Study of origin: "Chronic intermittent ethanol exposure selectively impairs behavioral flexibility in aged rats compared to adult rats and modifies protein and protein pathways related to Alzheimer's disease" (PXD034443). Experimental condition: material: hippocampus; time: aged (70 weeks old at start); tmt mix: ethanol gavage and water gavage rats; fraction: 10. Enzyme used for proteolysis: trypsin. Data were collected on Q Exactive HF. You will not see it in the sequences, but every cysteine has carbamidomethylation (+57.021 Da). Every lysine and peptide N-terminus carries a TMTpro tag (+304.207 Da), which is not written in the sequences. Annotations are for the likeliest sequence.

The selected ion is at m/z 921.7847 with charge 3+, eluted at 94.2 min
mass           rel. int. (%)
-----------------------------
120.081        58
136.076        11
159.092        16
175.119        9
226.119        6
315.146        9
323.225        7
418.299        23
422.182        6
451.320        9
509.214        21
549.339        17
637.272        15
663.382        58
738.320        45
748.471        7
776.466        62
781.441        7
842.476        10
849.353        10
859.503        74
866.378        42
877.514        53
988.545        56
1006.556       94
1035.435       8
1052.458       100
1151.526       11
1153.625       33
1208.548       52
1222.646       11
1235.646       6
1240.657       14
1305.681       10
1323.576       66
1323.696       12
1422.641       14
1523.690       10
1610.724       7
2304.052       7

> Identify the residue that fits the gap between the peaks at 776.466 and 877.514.
Subtraction gives 101.048, which matches the residue mass of threonine (T) (101.048).

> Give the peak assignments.
y1+ +R = 175.119; y3+ +CS = 422.182; y4+ +S = 509.214; y5+ +Q = 637.272; y6+ +T = 738.320; y7+ +Q = 866.378; y8+ +W = 1052.458; y9+ +V = 1151.526; y10+ +G = 1208.548; y11+ +D = 1323.576; y12+ +V = 1422.641; y13+ +T = 1523.690; y14+ +S = 1610.724; b1+ +I = 418.299; b2+ +M = 549.339; b3+ +N = 663.382; b4+ +L = 776.466; b5+ +T = 877.514; b6+ +E = 1006.556; b7+ +F = 1153.625; b8+ +S = 1240.657; y7-NH3+ = 849.353; y8-NH3+ = 1035.435; b5-H2O+ = 859.503; b6-H2O+ = 988.545; b8-H2O+ = 1222.646; b9-H2O+ = 1323.696; a4+ = 748.471; int WQ = 315.146; imm F = 120.081; imm W = 159.092

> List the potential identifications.
1) IMNLTEFSTVDGVWQTQSCSR [very strong]

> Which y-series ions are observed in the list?
y1, y3, y4, y5, y6, y7, y8, y9, y10, y11, y12, y13 and y14.

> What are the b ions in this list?
b1, b2, b3, b4, b5, b6, b7 and b8.